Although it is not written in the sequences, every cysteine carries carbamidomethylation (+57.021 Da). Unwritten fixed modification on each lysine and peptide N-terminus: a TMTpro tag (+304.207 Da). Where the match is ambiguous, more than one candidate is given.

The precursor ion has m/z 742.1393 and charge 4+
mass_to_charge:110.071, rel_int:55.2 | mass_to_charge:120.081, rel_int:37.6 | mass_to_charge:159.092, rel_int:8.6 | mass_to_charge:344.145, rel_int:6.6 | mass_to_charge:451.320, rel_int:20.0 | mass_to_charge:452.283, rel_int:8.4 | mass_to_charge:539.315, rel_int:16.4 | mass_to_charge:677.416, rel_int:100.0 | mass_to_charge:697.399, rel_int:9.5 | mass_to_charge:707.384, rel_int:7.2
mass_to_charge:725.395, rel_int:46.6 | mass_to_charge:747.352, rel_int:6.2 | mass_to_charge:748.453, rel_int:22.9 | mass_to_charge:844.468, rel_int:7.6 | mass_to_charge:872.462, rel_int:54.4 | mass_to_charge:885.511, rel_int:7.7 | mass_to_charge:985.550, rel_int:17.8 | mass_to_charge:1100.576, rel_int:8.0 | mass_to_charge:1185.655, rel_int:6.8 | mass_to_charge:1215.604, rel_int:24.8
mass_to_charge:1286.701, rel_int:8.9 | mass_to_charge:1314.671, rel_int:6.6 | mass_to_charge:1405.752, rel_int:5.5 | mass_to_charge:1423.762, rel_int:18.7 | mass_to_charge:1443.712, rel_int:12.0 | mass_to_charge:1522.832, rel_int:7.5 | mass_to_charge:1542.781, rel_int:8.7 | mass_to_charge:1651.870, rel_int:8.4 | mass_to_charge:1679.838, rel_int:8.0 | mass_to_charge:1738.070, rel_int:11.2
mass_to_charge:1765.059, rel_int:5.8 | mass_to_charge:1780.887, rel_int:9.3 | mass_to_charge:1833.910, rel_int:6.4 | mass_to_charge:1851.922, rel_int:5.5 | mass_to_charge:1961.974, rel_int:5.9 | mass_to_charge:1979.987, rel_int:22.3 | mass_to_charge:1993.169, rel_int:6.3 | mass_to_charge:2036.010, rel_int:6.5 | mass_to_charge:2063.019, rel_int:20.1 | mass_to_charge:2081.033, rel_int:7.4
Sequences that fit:
* FSWFIDDVEVHTAQTHAPEK - 99%
Molecular formula: C124[13C]14H203N29[15N]4O39
Calculated monoisotopic mass: 2964.5267 Da
Bonds covered: 18 of 19
Assignments: 451.320 (y(1)); 677.416 (y(3)); 748.453 (y(4)); 885.511 (y(5)); 1185.655 (y(8)); 1286.701 (y(9)); 1423.762 (y(10)); 1522.832 (y(11)); 1651.870 (y(12)); 452.283 (b(1)); 539.315 (b(2)); 725.395 (b(3)); 872.462 (b(4)); 985.550 (b(5)); 1100.576 (b(6)); 1215.604 (b(7)); 1314.671 (b(8)); 1443.712 (b(9)); 1542.781 (b(10)); 1679.838 (b(11)); 1780.887 (b(12)); 1851.922 (b(13)); 1979.987 (b(14)); 2081.033 (b(15)); 1405.752 (y(10)-H2O); 707.384 (b(3)-H2O); 1833.910 (b(13)-H2O); 1961.974 (b(14)-H2O); 2063.019 (b(15)-H2O); 697.399 (a(3)); 844.468 (a(4)); 344.145 (IDD internal); 110.071 (immonium H); 120.081 (immonium F); 159.092 (immonium W)

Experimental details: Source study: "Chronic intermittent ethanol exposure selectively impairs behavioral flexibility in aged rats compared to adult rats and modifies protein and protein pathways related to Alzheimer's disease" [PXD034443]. Derived from Rattus norvegicus. Conditions of this sample: material: hippocampus; time: young adult (8 weeks old at start); tmt mix: ethanol gavage and water gavage rats; fraction: 5. Protease: trypsin. The instrument used was Q Exactive HF.